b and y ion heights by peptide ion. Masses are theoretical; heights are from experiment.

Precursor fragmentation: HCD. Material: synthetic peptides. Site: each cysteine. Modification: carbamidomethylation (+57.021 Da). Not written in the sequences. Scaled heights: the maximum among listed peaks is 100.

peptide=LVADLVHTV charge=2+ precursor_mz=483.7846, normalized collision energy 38
110.071	100	immonium H
118.086	2	y1
213.160	44	b2
219.134	13	y2
284.197	2	b3
356.193	86	y3
399.224	14	b4
455.261	8	y4
568.345	6	y5
683.372	6	y6
754.409	19	y7
853.478	3	y8

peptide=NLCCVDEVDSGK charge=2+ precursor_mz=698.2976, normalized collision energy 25
147.113	2	y1
204.134	7	y2
228.134	33	b2
291.166	11	y3
388.165	27	b3
406.193	19	y4
504.719	1	y9²⁺
505.262	8	y5
548.196	5	b4
584.734	98	y10²⁺
634.304	10	y6
641.276	16	y11²⁺
647.264	6	b5
749.331	40	y7
762.291	1	b6
848.400	30	y8
891.333	4	b7
990.402	6	b8
1008.430	67	y9
1168.461	100	y10

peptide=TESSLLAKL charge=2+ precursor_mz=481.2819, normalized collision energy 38
132.102	8	y1
231.098	100	b2
260.197	90	y2
318.130	8	b3
331.234	59	y3
405.162	2	b4
415.735	1	b8²⁺
444.318	28	y4
518.246	2	b5
557.402	10	y5
644.434	9	y6
731.466	32	y7
860.509	4	y8

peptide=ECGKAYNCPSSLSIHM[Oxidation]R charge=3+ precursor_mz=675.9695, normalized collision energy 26
175.119	42	y1
290.081	21	b2
322.154	15	y2
330.168	25	y5²⁺
430.226	13	y7²⁺
459.213	42	y3
492.189	29	b8²⁺
522.269	73	y9²⁺
572.297	30	y4
584.232	13	b10²⁺
602.284	18	y10²⁺
659.329	100	y5
772.413	38	y6
776.356	25	y13²⁺
859.445	44	y7
868.914	67	y15²⁺
946.477	28	y8
983.371	66	b8
1043.530	67	y9

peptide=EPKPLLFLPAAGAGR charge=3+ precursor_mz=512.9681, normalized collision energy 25
175.119	1	y1
216.122	1	y5²⁺
227.103	1	b2
232.140	1	y2
300.167	99	y7²⁺
303.178	1	y3
339.713	1	b6²⁺
355.198	1	b3
356.709	6	y8²⁺
360.199	12	y4
413.247	3	b7²⁺
431.236	19	y5
469.789	1	b8²⁺
502.273	14	y6
518.315	1	b9²⁺
553.834	1	b10²⁺
565.334	1	b5
589.353	1	b11²⁺
599.326	100	y7
655.901	1	y13²⁺
678.419	4	b6
712.410	3	y8
825.487	16	b7
859.478	1	y9
938.571	13	b8
1106.661	1	b10

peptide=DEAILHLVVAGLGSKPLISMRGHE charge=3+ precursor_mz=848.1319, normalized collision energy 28
148.060	24	y1
245.077	21	b2
285.119	5	y2
316.114	50	b3
429.198	31	b4
520.271	22	y9²⁺
542.282	11	b5
584.319	14	y10²⁺
627.835	6	y11²⁺
679.341	19	b6
716.314	15	y6
741.398	12	y14²⁺
776.917	15	y15²⁺
792.425	21	b7
826.451	30	y16²⁺
875.985	38	y17²⁺
891.493	17	b8
932.527	45	y18²⁺
942.483	8	y8
990.562	21	b9
1001.057	63	y19²⁺
1039.535	100	y9
1057.599	58	y20²⁺
1061.599	13	b10
1118.620	9	b11
1149.659	10	y22²⁺
1231.704	9	b12
1375.758	7	b14

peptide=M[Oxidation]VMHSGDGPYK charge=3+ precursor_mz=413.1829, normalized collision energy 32
147.113	74	y1
204.118	14	y3²⁺
232.629	8	y4²⁺
247.111	3	b2
258.109	3	b4²⁺
310.176	36	y2
407.229	29	y3
430.698	44	y8²⁺
464.250	100	y4
496.219	16	y9²⁺
579.277	28	y5
636.299	50	y6
723.331	67	y7
831.312	8	b8
860.390	18	y8

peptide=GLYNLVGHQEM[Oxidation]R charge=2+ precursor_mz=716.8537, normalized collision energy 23
171.113	1	b2
175.119	4	y1
322.154	17	y2
334.176	6	b3
436.706	1	y7²⁺
448.219	11	b4
451.197	7	y3
493.248	6	y8²⁺
550.269	26	y9²⁺
561.303	26	b5
579.255	15	y4
631.801	37	y10²⁺
660.372	16	b6
688.343	4	y11²⁺
773.336	100	y6
854.452	11	b8
872.404	50	y7
982.510	5	b9
985.488	12	y8
1099.531	10	y9
1111.553	13	b10
1258.589	2	b11
1262.595	3	y10

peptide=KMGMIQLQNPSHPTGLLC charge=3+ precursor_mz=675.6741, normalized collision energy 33
179.048	100	y1
260.143	1	b2
292.133	16	y2
317.164	1	b3
345.177	1	b6²⁺
401.719	1	b7²⁺
448.205	3	b4
462.238	1	y4
491.245	1	y9²⁺
522.770	1	b9²⁺
561.289	4	b5
563.286	1	y5
660.339	3	y6
683.342	4	b12²⁺
689.347	5	b6
731.868	1	b13²⁺
732.867	1	y13²⁺
782.392	1	b14²⁺
797.397	1	y7
802.431	5	b7
810.903	7	b15²⁺
854.929	1	y15²⁺
867.445	8	b16²⁺
884.429	1	y8
923.987	2	b17²⁺
930.490	2	b8
981.482	2	y9
1044.533	2	b9
1095.525	1	y10
1141.586	1	b10
1228.618	1	b11
1365.677	1	b12

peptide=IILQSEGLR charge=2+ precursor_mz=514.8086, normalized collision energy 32
175.119	5	y1
227.175	32	b2
288.203	1	y2
340.259	2	b3
345.182	1	y6²⁺
345.224	8	y3
401.725	2	y7²⁺
468.318	1	b4
474.267	4	y4
561.299	34	y5
689.358	34	y6
802.442	100	y7
915.526	12	y8